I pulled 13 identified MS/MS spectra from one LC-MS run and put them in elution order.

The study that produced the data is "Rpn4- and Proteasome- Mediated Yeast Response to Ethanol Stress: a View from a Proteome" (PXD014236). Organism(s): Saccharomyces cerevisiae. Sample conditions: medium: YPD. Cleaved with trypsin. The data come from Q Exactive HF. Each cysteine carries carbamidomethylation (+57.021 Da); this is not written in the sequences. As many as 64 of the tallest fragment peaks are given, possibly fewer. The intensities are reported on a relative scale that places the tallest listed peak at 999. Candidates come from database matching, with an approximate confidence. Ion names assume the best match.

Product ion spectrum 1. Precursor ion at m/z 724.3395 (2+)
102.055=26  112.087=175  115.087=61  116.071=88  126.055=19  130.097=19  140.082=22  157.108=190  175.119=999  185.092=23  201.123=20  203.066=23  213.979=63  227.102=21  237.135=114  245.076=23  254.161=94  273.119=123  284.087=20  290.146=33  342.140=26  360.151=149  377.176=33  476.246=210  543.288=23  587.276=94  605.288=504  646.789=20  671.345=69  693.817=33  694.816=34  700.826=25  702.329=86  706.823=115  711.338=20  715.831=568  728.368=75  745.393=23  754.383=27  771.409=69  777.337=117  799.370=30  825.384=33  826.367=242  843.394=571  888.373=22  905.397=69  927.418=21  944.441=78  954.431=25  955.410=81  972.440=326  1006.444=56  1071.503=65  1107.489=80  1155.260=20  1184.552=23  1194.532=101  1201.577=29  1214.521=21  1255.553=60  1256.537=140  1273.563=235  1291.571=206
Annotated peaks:
immonium E 102.055
immonium R-NH3 112.087
y_1-H2O 157.108
y_1 175.119
int(PS) 185.092
int(SD) 203.066
b_2-NH3 237.135
int(DE) 245.076
b_2 254.161
y_2-NH3 273.119
y_2 290.146
y_3-NH3 360.151
y_3 377.176
y_4 476.246
b_5 543.288
y_5-H2O 587.276
y_5 605.288
b_6 671.345
b_7-NH3 711.338
parent-NH3 2+ 715.831
b_7 728.368
y_7 777.337
b_8-H2O 825.384
b_8-NH3 826.367
b_8 843.394
y_8-NH3 888.373
y_8 905.397
a_9 944.441
b_9-H2O 954.431
b_9-NH3 955.410
b_9 972.440
y_9 1006.444
b_10 1071.503
y_10 1107.489
y_11 1194.532
b_12-H2O 1255.553
b_12-NH3 1256.537
b_12 1273.563
y_12 1291.571
Match: RPSTTQGDEVSDR
Match confidence: confident

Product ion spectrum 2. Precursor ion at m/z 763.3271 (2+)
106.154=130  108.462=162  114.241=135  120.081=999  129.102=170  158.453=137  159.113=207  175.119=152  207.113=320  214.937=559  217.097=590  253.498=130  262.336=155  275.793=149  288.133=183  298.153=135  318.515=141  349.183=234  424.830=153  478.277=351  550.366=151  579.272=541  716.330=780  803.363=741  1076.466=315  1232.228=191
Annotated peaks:
immonium F 120.081
y_1 175.119
a_2 207.113
b_2-H2O 217.097
b_3-H2O 288.133
y_3 349.183
y_5 579.272
y_6 716.330
y_7 803.363
y_10 1076.466
Match: FSAGSGSESHTESSR
Match confidence: fairly confident

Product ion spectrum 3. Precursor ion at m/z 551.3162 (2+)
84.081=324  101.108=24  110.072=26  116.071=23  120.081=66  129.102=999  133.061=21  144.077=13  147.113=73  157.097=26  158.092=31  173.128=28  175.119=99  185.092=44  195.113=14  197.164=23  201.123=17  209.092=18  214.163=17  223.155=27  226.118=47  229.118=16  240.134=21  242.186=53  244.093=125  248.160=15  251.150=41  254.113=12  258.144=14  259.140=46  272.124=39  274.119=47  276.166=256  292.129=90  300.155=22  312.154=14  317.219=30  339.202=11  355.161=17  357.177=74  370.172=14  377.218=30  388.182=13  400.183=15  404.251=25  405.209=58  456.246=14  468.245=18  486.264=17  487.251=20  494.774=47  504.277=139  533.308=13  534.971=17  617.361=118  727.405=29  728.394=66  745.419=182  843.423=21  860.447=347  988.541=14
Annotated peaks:
immonium K-NH3 84.081
immonium K 101.108
y_1-NH3 158.092
y_1 175.119
b_2 242.186
y_2-NH3 259.140
y_2 276.166
b_3-H2O 339.202
int(DQI) 357.177
y_3-NH3 388.182
y_3 405.209
int(DQIV) 456.246
b_4-NH3 468.245
y_4-H2O 486.264
y_4-NH3 487.251
y_8 2+ 494.774
y_4 504.277
y_5 617.361
y_6-H2O 727.405
y_6-NH3 728.394
y_6 745.419
y_7-NH3 843.423
y_7 860.447
y_8 988.541
Match: LKDQIVETR
Match confidence: confident

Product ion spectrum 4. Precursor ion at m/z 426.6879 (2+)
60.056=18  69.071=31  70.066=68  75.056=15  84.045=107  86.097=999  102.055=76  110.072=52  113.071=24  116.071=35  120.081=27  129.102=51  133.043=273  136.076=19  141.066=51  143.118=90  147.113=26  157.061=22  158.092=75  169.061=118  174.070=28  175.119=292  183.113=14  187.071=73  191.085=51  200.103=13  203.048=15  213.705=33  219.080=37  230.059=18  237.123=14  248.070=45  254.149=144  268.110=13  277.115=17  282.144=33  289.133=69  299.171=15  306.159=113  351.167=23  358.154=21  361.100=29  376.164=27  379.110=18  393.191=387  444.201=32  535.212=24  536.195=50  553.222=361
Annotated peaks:
immonium E-H2O 84.045
immonium L/I 86.097
a_1 102.055
immonium C(cam) 133.043
y_1-NH3 158.092
b_2-H2O 169.061
y_1 175.119
b_2 187.071
int(SM-CO) 191.085
int(SM) 219.080
int(CS-H2O) 230.059
int(CS) 248.070
y_4-H2O 2+ 268.110
y_4 2+ 277.115
b_3-H2O 282.144
y_2-NH3 289.133
y_2 306.159
int(CSM-H2O) 361.100
y_3-NH3 376.164
int(CSM) 379.110
y_3 393.191
y_4-H2O 535.212
y_4-NH3 536.195
y_4 553.222
Match: EGICSMR
Match confidence: confident

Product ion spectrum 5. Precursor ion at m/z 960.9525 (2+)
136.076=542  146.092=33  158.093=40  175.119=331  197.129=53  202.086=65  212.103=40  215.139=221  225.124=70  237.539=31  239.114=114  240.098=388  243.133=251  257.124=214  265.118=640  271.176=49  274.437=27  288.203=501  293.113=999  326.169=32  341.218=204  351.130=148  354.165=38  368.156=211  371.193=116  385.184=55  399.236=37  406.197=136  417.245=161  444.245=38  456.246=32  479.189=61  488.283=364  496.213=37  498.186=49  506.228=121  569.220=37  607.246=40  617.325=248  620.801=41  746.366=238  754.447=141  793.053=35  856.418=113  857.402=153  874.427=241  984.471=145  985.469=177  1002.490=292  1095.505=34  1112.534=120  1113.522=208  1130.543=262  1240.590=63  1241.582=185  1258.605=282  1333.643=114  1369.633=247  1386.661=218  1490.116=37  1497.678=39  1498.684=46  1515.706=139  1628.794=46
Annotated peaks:
immonium Y 136.076
y_1-NH3 158.093
y_1 175.119
int(EL-CO) 215.139
int(EL-H2O) 225.124
int(EL) 243.133
int(QQ) 257.124
a_2 265.118
y_2-NH3 271.176
y_2 288.203
b_2 293.113
int(LEQ) 371.193
int(QQQ) 385.184
y_3-H2O 399.236
b_3 406.197
y_3 417.245
y_4 488.283
y_5 617.325
y_10-H2O 2+ 620.801
y_6 746.366
y_7-H2O 856.418
y_7-NH3 857.402
y_7 874.427
y_8-H2O 984.471
y_8-H2O 13C 985.469
y_8 1002.490
y_9-H2O 1112.534
y_9-NH3 1113.522
y_9 1130.543
y_10-H2O 1240.590
y_10-NH3 1241.582
y_10 1258.605
y_11-NH3 1369.633
y_11 1386.661
y_12-NH3 1498.684
y_12 1515.706
y_13 1628.794
Match: YELEQQQQQEEAELR
Match confidence: confident

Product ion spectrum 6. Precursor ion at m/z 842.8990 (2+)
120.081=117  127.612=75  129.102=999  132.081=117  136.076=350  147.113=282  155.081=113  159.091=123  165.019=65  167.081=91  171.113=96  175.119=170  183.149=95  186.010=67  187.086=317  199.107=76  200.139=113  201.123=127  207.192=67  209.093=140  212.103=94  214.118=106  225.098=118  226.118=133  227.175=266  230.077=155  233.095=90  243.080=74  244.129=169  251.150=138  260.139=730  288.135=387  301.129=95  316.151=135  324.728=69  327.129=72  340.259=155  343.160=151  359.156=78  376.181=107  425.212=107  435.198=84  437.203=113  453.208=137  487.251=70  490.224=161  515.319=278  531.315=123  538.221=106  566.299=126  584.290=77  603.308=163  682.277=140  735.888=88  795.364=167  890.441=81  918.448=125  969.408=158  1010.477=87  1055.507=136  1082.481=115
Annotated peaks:
y_1-H2O 129.102
y_1 147.113
immonium W 159.091
y_2-NH3 244.129
a_2 260.139
b_2 288.135
int(SDI) 316.151
int(NDL) 343.160
y_3-NH3 359.156
y_3 376.181
int(DLHS) 453.208
y_4 490.224
y_5 603.308
y_8 918.448
b_8 969.408
y_9 1055.507
b_9 1082.481
Match: TWNDLHSDIINDNK
Match confidence: confident

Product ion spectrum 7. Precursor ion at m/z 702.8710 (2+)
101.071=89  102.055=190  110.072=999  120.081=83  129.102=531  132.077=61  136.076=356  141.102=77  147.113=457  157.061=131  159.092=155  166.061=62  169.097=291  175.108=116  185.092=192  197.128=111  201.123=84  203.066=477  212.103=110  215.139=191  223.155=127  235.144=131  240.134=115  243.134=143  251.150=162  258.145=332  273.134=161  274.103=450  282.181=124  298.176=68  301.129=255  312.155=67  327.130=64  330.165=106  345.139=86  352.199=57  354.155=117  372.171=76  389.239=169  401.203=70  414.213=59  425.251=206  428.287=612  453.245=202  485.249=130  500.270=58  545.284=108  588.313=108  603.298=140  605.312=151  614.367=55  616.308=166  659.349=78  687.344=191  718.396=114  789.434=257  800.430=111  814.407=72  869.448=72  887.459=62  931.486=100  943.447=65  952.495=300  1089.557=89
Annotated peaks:
immonium E 102.055
immonium H 110.072
y_1-H2O 129.102
immonium Y 136.076
y_1 147.113
a_2 175.108
b_2-H2O 185.092
int(TL-H2O) 197.128
int(LS) 201.123
int(TL) 215.139
int(LH-CO) 223.155
int(EL) 243.134
int(LH) 251.150
y_2-H2O 258.145
int(HY-CO) 273.134
b_3-H2O 298.176
int(HY) 301.129
int(LSE-H2O) 312.155
int(LSE) 330.165
int(TLH) 352.199
y_3 389.239
int(ALSE) 401.203
int(LHY) 414.213
a_4 425.251
b_4 453.245
int(LHYA) 485.249
y_4-H2O 500.270
y_9 2+ 545.284
a_5 588.313
y_5 605.312
b_5 616.308
a_6 659.349
b_6 687.344
y_6 718.396
y_7 789.434
b_7 800.430
b_8-H2O 869.448
b_8 887.459
y_8 952.495
y_9 1089.557
Match: TTLHYALSELEK
Match confidence: confident

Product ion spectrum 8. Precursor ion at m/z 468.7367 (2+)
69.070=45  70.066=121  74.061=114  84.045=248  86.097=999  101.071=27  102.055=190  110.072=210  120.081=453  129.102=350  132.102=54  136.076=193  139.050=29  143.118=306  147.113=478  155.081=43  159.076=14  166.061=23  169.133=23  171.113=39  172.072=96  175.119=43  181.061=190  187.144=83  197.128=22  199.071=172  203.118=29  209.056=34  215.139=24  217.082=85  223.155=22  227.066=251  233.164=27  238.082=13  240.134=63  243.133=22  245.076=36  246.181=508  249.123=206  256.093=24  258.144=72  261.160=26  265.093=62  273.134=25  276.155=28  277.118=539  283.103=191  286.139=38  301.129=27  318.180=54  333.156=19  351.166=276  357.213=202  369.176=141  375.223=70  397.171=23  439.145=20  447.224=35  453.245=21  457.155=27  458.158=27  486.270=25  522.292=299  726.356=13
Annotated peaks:
immonium E-H2O 84.045
immonium L/I 86.097
immonium E 102.055
immonium F 120.081
y_1-H2O 129.102
y_1 147.113
a_2 217.082
b_2-H2O 227.066
b_2 245.076
y_2-H2O 258.144
y_2 276.155
int(LGF) 318.180
y_3-H2O 357.213
y_3 375.223
b_4-H2O 397.171
int(ELGF) 447.224
y_4 522.292
Match: DELGFVEK
Match confidence: fairly confident

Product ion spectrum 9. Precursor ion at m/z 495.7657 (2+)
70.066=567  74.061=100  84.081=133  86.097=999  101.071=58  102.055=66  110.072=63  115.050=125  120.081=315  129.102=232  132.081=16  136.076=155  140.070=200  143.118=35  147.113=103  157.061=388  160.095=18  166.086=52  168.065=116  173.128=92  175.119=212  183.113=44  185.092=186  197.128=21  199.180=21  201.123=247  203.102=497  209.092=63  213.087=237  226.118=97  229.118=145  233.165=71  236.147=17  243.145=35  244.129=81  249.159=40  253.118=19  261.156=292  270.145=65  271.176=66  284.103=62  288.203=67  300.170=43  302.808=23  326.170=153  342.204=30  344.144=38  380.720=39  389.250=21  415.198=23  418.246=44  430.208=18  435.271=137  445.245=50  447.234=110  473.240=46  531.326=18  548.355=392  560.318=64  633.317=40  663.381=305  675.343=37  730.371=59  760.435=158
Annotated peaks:
immonium P 70.066
immonium T 74.061
immonium L/I 86.097
immonium E 102.055
immonium F 120.081
y_1 175.119
a_2 233.165
y_4-NH3 2+ 244.129
b_2 261.156
y_3 389.250
y_5 633.317
y_6 730.371
Match: IFPEDLTR
Match confidence: fairly confident

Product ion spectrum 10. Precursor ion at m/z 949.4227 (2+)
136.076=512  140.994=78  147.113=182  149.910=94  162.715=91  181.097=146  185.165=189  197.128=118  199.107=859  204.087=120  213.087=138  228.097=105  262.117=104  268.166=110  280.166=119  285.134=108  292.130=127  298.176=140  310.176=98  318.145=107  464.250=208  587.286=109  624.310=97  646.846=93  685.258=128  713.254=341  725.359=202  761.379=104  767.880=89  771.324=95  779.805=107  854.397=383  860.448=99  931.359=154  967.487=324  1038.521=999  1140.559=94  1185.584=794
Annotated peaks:
int(HF) 285.134
int(FGS) 292.130
y_6 624.310
a_6 685.258
b_6 713.254
y_7 725.359
y_8 854.397
b_8 931.359
y_9 967.487
y_10 1038.521
y_11 1185.584
Match: MEEGEHFAIETFGSTGR
Match confidence: fairly confident

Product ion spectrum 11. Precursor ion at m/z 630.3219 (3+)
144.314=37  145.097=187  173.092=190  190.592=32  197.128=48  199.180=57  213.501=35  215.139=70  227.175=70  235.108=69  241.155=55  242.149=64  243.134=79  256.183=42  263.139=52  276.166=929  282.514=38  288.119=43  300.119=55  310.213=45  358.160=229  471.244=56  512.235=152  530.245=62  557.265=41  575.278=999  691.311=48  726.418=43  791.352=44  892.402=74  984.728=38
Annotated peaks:
a_2 145.097
b_2 173.092
int(IT-H2O) 197.128
int(IL-CO) 199.180
int(IT) 215.139
int(IL) 227.175
int(LQ) 242.149
int(IE) 243.134
y_2 276.166
int(DPS) 300.119
int(IED) 358.160
int(IEDI) 471.244
b_5-H2O 512.235
b_5 530.245
y_5-H2O 557.265
y_5 575.278
y_7 791.352
y_8 892.402
Match: TAIEDILQITTDPSDTR
Match confidence: fairly confident

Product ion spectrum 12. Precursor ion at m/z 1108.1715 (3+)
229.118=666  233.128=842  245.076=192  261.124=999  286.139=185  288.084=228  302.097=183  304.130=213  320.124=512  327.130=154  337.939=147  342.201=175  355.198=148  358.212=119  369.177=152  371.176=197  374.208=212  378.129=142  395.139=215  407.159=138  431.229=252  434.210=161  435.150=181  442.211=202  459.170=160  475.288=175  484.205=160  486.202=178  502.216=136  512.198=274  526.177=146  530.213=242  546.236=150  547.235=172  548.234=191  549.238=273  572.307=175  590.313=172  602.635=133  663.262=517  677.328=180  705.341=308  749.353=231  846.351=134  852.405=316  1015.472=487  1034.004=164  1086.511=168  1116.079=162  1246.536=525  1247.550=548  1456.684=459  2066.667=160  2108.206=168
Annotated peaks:
b_2 229.118
int(DGL) 286.139
int(EDG) 302.097
int(PIC) 371.176
int(LPY) 374.208
int(FDD) 378.129
int(CAY) 395.139
int(GLPY) 431.229
int(PICA) 442.211
y_4 475.288
int(DPIC) 486.202
a_5 502.216
b_5-H2O 512.198
b_5 530.213
y_5-H2O 572.307
y_5 590.313
y_6 705.341
y_7 852.405
y_8 1015.472
y_9 1086.511
y_10 1246.536
y_12 1456.684
Match: LDEDGLPYIGTYVEEGDPICAYFDDTLNK
Match confidence: fairly confident

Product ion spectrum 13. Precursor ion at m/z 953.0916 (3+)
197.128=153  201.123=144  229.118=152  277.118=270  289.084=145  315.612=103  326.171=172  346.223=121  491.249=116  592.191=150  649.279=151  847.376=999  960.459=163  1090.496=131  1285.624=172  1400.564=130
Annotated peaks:
int(PV) 197.128
int(DL-CO) 201.123
int(DL) 229.118
int(FE) 277.118
b_2 289.084
int(PVE) 326.171
b_5 592.191
y_6 649.279
y_8 847.376
y_9 960.459
y_12 1285.624
Match: [Acetyl]-MDSTDLFDVFEETPVELPTDSNGEK
Match confidence: fairly confident